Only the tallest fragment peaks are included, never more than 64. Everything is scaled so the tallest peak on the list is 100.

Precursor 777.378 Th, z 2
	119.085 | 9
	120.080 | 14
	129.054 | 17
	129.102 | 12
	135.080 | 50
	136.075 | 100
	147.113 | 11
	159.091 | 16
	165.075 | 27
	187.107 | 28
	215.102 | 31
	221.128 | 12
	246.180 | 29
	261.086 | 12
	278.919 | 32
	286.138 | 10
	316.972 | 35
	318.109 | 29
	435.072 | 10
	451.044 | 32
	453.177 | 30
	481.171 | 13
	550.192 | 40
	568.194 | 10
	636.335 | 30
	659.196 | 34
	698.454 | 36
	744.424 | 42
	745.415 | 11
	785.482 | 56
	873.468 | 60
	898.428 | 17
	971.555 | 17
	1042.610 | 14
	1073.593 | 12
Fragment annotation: 147.113 y1 +K, 246.180 y2 +V, 744.424 y7, 873.468 y8 +E, 1073.593 y10 +SI, 261.086 b2 +YN(-17.03), 318.109 b3 +G, 481.171 b4 +Y, 129.102 y1-H2O, 550.192 b5-H2O, 453.177 a4, 136.075 Y immonium
Sequences that fit:
1) YN(-17.03)GYSIEGNVLDVK | moderate, 70%
Precursor neutral mass: 1552.741 Da

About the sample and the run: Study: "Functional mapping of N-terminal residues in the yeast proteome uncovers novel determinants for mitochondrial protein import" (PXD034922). Sample species: Saccharomyces cerevisiae. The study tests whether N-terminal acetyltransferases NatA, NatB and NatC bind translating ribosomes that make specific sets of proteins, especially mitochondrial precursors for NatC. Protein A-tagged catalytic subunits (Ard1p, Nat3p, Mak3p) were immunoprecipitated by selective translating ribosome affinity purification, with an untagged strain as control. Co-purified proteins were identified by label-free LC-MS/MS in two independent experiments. The sample: strain: BY4741; material: cells; genotype: MAK3-protein A tagged; treatment: bait Mak3p (NatC); extract: IgG affinity purification of translating ribosomes (sel-TRAP). Protein cleavage by trypsin. Fragmentation by HCD; spectra measured on Q Exactive.